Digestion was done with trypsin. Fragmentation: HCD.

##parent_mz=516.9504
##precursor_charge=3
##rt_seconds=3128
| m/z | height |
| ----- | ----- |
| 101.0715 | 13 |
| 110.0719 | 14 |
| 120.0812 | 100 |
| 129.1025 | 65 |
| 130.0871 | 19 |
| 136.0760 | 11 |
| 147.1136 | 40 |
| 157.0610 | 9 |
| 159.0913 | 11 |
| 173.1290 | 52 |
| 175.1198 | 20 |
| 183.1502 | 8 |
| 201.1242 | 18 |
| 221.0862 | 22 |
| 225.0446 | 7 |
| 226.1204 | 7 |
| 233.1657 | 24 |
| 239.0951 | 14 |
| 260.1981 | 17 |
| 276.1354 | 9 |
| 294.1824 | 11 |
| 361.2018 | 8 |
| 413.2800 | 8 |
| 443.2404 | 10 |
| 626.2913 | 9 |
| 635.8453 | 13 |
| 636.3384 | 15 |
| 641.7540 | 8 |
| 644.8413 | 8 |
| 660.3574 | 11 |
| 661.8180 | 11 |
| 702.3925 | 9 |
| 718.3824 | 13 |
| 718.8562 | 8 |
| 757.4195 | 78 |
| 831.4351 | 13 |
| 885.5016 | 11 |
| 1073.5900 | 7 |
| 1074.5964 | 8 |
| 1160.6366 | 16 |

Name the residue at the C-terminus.
Arginine, i.e. R.

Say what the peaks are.
101.0715 is Q immonium, 120.0812 is F immonium, 159.0913 is W immonium, 175.1198 is y1, 233.1657 is a2, 276.1354 is int(FQ), 361.2018 is y2, 635.8453 is y10-H2O^2, 636.3384 is y10-NH3^2, 644.8413 is y10^2, 660.3574 is y4, 718.3824 is y11^2, 757.4195 is y5, 885.5016 is y6, 1073.5900 is y8, 1074.5964 is y8 13C, 1160.6366 is y9

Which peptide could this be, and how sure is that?
IFQSSTKPLWWR [0.99]

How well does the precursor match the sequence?
The expected m/z is 516.9489, making the error +2.9 ppm.

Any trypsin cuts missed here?
Zero.

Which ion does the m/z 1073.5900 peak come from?
The peak at m/z 1073.5900 is y8: the last 8 residues (STKPLWWR), charge 1+.